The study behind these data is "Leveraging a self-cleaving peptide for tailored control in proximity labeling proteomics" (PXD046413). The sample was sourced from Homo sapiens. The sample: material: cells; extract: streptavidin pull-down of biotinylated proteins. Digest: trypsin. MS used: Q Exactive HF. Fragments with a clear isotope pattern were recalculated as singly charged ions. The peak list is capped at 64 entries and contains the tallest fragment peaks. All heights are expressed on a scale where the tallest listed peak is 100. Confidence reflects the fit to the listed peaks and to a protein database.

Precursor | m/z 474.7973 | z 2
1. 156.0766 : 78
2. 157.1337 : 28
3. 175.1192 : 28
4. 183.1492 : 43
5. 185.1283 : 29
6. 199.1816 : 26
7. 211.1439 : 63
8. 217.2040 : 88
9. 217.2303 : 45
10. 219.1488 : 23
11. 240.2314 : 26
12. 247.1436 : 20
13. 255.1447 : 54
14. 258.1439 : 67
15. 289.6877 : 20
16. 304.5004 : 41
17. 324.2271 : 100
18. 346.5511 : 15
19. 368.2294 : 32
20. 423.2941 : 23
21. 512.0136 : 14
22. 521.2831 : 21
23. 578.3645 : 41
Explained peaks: 255.1447 is y2; 578.3645 is y5; 289.6877 is y5++; 258.1439 is b2
Suggested sequence: EKLILPHV 30%
Measured neutral mass: 947.580 Da